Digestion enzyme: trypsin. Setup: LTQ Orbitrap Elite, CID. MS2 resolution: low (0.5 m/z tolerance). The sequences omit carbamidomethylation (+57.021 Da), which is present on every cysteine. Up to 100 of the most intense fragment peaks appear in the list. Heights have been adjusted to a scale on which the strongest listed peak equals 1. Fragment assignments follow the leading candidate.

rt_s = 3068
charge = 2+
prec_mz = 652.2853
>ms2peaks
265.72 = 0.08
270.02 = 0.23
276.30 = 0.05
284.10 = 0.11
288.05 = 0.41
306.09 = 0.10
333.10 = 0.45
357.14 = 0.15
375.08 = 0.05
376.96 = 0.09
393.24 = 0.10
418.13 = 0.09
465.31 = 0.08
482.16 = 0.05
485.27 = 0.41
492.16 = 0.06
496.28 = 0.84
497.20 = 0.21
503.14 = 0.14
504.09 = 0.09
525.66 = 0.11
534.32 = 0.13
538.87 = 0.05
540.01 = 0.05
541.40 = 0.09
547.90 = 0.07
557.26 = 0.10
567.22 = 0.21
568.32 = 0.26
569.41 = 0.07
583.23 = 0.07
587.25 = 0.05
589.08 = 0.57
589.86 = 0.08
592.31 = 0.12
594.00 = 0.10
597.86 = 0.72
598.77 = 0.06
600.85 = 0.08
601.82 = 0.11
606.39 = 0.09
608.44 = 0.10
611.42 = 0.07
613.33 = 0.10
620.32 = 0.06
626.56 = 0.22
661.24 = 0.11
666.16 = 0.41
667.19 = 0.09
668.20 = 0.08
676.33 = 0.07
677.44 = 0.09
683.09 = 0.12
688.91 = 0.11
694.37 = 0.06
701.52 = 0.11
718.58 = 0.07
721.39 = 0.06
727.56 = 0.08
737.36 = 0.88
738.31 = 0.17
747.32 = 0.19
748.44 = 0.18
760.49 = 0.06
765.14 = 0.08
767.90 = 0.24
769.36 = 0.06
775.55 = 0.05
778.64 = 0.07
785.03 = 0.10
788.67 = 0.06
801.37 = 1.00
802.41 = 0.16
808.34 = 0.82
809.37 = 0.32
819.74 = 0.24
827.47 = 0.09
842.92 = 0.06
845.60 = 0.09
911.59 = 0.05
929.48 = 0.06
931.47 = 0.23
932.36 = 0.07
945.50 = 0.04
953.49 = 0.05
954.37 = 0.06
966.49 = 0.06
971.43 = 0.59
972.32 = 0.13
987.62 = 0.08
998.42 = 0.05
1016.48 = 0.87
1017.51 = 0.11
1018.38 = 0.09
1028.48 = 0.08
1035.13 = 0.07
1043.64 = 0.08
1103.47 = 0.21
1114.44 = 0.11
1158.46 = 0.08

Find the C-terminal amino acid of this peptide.
It is lysine (K).

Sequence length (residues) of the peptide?
A total of 11 residues.

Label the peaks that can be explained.
y2 276.30 | y3 333.10 | y4 496.28 | y5 567.22 | y5^2 284.10 | y7 801.37 | y8 929.48 | y8^2 465.31 | y9 1016.48 | y10^2 589.08 | b2 288.05 | b3 375.08 | b4 503.14 | b5 666.16 | b6 737.36 | b7 808.34 | b8 971.43 | b9 1028.48 | y6-18 620.32 | y9-18 998.42 | y10-18 1158.46 | b2-18 270.02 | b3-18 357.14 | b4-18 485.27 | b8-18 953.49 | b8-17 954.37 | y4 isotope 497.20 | b5 isotope 667.19 | b6 isotope 738.31 | y7 isotope 802.41 | b7 isotope 809.37 | b8 isotope 972.32 | y9 isotope 1017.51

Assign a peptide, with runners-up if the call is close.
[+27.9949]-VCSQYAAYGEK, probability 90%

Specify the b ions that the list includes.
b2, b3, b4, b5, b6, b7, b8 and b9.